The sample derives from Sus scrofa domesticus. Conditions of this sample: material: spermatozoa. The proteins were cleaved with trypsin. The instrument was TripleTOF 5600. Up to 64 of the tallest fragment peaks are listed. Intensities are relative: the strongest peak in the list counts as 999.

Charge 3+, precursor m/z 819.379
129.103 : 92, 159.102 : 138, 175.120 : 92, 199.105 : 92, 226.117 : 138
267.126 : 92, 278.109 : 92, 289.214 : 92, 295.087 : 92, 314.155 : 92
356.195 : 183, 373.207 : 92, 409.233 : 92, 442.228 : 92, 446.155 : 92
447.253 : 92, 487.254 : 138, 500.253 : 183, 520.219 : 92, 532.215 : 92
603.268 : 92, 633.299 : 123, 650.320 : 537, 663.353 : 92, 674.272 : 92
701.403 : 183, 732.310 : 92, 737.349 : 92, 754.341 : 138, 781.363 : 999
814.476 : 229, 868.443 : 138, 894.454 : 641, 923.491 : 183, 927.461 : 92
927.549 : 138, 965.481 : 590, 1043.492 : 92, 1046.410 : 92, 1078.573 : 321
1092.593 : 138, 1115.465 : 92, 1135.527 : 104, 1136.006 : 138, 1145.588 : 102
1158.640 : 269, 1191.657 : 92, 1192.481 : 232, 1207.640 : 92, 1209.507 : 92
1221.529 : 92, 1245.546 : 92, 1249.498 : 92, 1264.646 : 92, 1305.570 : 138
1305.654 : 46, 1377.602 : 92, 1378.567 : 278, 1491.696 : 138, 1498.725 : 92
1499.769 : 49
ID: SVGQYDNHGSFGELALMYNTPR
Certainty: 99%
Modifications: none
Elemental formula: C107H158N30O35S
Calculated monoisotopic mass: 2455.1227 Da
Share of listed intensity explained: 50%
Cleavages seen: 11 of 21
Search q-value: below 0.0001
Residues the ladder does not order: S1-V2, G3-G9, S10-F11, N19-P21
Peak labels: 175.120 y1 | 199.105 internal TP | 226.117 b3-H2O | 356.195 y3-NH3 | 487.254 y4 | 633.299 y5-NH3 | 650.320 y5 | 781.363 y6 | 894.454 y7 | 965.481 y8 | 1078.573 y9 | 1135.527 y20++ | 1192.481 b11 | 1221.529 a12 | 1249.498 b12 | 1264.646 y11 | 1378.567 b13 | 1498.725 y13